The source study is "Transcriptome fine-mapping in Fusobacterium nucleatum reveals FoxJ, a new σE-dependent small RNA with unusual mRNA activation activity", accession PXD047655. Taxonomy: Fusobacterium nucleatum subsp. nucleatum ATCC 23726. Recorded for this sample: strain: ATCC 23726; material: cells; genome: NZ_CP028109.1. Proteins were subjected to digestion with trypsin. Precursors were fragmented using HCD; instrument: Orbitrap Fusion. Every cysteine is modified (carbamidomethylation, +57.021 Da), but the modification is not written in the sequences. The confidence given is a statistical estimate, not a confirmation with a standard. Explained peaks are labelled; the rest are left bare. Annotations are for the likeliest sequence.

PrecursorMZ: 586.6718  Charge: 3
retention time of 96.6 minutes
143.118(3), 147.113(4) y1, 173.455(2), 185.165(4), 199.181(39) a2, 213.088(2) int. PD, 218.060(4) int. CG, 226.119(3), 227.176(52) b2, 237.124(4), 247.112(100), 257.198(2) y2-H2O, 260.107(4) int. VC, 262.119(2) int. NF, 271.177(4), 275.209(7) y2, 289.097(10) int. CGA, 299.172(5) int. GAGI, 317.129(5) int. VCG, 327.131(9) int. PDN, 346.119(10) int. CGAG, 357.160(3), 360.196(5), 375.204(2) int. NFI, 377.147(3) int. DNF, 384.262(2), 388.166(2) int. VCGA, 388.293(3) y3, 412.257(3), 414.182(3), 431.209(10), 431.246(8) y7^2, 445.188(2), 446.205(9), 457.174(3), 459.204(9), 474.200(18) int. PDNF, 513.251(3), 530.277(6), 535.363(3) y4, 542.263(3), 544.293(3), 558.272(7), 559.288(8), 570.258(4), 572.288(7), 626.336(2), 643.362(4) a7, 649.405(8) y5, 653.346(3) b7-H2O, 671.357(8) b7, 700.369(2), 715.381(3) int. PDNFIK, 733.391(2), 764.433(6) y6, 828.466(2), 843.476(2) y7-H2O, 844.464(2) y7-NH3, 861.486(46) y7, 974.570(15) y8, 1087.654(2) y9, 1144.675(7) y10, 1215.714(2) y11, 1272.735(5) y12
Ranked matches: {"ILVCGAGILPDNFIKK": "99%"}
Molecular formula: C81H136N20O21S
Calculated monoisotopic mass: 1756.9910 Da
Cleavages seen: 13 of 15
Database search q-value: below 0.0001
Source protein: phosphoribosylglycinamide formyltransferase 1 (purN, D5RFG8)
Residues: 88-103
Organism: Fusobacterium nucleatum
Precursor neutral mass: 1756.994 Da